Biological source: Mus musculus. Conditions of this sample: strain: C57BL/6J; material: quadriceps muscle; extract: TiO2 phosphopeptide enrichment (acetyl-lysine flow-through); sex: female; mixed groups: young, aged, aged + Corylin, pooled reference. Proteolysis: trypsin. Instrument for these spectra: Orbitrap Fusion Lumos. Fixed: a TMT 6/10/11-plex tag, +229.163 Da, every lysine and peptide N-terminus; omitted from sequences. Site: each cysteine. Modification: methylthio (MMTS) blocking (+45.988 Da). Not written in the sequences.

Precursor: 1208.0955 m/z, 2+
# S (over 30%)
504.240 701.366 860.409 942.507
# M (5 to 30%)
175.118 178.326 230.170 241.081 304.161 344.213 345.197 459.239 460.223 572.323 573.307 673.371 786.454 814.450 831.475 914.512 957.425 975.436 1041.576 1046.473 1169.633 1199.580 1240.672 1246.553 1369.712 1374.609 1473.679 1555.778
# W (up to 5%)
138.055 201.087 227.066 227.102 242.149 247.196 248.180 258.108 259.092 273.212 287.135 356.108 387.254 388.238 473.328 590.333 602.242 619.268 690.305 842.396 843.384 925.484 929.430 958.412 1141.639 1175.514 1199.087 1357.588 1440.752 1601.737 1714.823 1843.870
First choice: NDLQ(deam)LQVQAEADGLADAEER 65%; alternatively N(deam)DLQLQVQAEADGLADAEER 35%
Species: Mus musculus
Assigned peaks, taking the likeliest candidate: y1 at 175.118; internal-AE at 201.087; whole tag at 230.170; internal-EE-H2O at 241.081; internal-LQ at 242.149; internal-ADA at 258.108; internal-EE at 259.092; y2-NH3 at 287.135; y2 at 304.161; b1 at 344.213; b2 at 459.239; y4 at 504.240; b3 at 572.323; y5-NH3 at 602.242; y5 at 619.268; a4 at 673.371; y6 at 690.305; b4 at 701.366; a5 at 786.454; b5 at 814.450; y8-H2O at 842.396; y8-NH3 at 843.384; y8 at 860.409; a6 at 914.512; b6-NH3 at 925.484; b6 at 942.507; y9-H2O at 957.425; y9-NH3 at 958.412; y9 at 975.436; b7 at 1041.576; y10 at 1046.473; a8 at 1141.639; b8 at 1169.633; y11 at 1175.514; p-H2O^2+ at 1199.087; p-NH3^2+ at 1199.580; b9 at 1240.672; y12 at 1246.553; y13-NH3 at 1357.588; b10 at 1369.712; y13 at 1374.609; b11 at 1440.752; y14 at 1473.679; b12 at 1555.778; y15 at 1601.737; y16 at 1714.823; y17 at 1843.870